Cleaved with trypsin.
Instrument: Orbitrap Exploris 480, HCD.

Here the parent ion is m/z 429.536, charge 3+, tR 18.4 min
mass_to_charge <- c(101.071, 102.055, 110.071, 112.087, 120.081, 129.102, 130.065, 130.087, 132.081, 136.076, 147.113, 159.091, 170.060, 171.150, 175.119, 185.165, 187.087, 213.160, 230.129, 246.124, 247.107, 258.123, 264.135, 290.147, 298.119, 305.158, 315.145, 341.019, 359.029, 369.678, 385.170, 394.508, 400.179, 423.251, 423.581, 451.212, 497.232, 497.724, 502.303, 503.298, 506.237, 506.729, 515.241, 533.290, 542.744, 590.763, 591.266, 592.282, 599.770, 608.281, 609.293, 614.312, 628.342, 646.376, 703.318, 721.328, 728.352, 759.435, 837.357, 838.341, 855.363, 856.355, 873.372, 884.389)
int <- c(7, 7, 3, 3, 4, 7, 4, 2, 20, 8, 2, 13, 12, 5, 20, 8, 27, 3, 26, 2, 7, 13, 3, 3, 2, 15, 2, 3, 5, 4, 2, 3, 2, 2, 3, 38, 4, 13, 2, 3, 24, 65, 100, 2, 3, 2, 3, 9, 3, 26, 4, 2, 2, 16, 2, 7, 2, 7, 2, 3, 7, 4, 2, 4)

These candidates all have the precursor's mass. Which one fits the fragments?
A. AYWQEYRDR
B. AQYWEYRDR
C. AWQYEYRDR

Choose C, AWQYEYRDR. Number of matched b and y ions: 5 for A, 5 for B and 8 for C.

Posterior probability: 99%
Marked peaks: y7(2+) = 515.241, y7-NH3(2+) = 506.729, y6(2+) = 451.212, a2 = 230.129, y8(2+) = 608.281, y7-H2O(2+) = 506.237, y1 = 175.119, y4(2+) = 305.158, imm W = 159.091, b2 = 258.123, y4-NH3 = 592.282, imm Y = 136.076, imm E = 102.055, y5-NH3 = 721.328, imm Q = 101.071, y5(2+) = 369.678, y6-NH3 = 884.389, imm R-NH3 = 112.087, y2 = 290.147, y8-NH3(2+) = 599.770, int. WQ = 315.145